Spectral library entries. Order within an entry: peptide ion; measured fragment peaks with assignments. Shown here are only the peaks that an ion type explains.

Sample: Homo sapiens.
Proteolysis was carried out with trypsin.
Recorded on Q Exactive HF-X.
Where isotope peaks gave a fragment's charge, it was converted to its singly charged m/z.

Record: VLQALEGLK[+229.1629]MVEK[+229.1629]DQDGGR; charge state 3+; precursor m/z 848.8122
101.071 30 [Imm-Q], 112.087 5 [Imm-R-NH3]
158.093 6 [y1-NH3], 172.108 7 [int QA-CO]
175.119 22 [y1], 185.165 45 [a2]
200.103 11 [int QA], 213.160 19 [b2]
230.171 100 [intact tag], 242.151 13 [int LQ]
289.163 87 [y3], 313.188 15 [int LQA]
341.219 24 [b3], 412.256 13 [b4]
515.220 5 [y5-NH3], 532.249 35 [y5]
1004.533 9 [y7], 1133.577 7 [y8]
1232.645 5 [y9], 1363.686 9 [y10]
1720.948 8 [y11], 1891.053 42 [y13]
2003.078 8 [y14-NH3], 2013.191 7 [b14]
2020.096 27 [y14], 2133.181 27 [y15]
2187.195 7 [y16-NH3], 2204.217 41 [y16]
2315.255 40 [y17-NH3], 2332.276 33 [y17]
2445.360 23 [y18]
Probability correct: 99%

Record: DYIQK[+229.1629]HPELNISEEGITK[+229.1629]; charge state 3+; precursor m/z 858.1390
101.071 4 [Imm-Q], 110.072 35 [Imm-H]
136.076 7 [Imm-Y], 199.108 12 [int PE-CO]
200.140 4 [int LN-CO], 217.083 5 [int SE]
227.103 30 [int PE], 228.135 7 [int LN]
230.171 100 [intact tag], 235.120 9 [int HP]
242.151 4 [int IQ], 251.103 30 [a2]
279.099 33 [b2], 340.188 16 [int PEL]
376.277 37 [y1], 392.183 9 [b3]
454.231 21 [int PELN], 467.330 8 [int K[+229.1629]H-CO]
477.325 54 [y2], 486.325 12 [int QK[+229.1629]]
495.325 7 [int K[+229.1629]H], 567.315 5 [int PELNI]
590.409 10 [y3], 599.409 10 [int IQK[+229.1629]]
623.383 7 [int QK[+229.1629]H], 647.431 41 [y4]
736.470 4 [int IQK[+229.1629]H], 758.464 5 [y5-H2O]
776.476 21 [y5], 849.507 13 [a5]
877.501 43 [b5], 887.505 4 [y6-H2O]
905.517 16 [y6], 974.540 4 [y7-H2O]
986.565 43 [a6], 992.551 42 [y7]
1014.560 58 [b6], 1105.635 8 [y8]
1212.661 16 [a8], 1219.677 10 [y9]
1240.656 37 [b8], 1325.746 13 [a9]
1332.760 5 [y10], 1353.742 15 [b9]
1439.788 9 [a10], 1450.765 5 [b10-NH3]
1467.783 39 [b10], 1558.854 9 [y12]
1580.866 8 [b11]
Probability correct: 99%

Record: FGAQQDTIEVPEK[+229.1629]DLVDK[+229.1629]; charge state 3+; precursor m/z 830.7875
101.071 18 [Imm-Q], 102.055 4 [Imm-E]
120.081 22 [Imm-F], 177.103 5 [a2]
187.145 4 [int TI-CO], 200.104 10 [int AQ]
205.098 30 [b2], 215.140 5 [int TI]
217.083 3 [int DT], 230.171 50 [intact tag]
243.135 5 [int IE], 244.094 5 [int QD]
257.126 11 [int QQ], 276.135 14 [b3]
327.131 6 [int QDT-H2O], 344.183 4 [int TIE]
345.141 5 [int QDT], 376.277 44 [y1]
387.168 3 [b4-NH3], 404.194 8 [b4]
459.210 4 [int DTIE], 491.304 10 [y2]
590.373 6 [y3], 699.391 7 [int PEK[+229.1629]D]
703.458 11 [y4], 812.474 3 [int PEK[+229.1629]DL]
818.486 5 [y5], 911.543 4 [int PEK[+229.1629]DLV]
1175.745 12 [y6], 1401.841 100 [y8]
1500.910 25 [y9], 1611.942 7 [y10-H2O]
1629.954 20 [y10], 1743.039 10 [y11]
1844.085 10 [y12], 1959.113 9 [y13]
2070.148 4 [y14-NH3], 2087.165 4 [y14]
Probability correct: 99%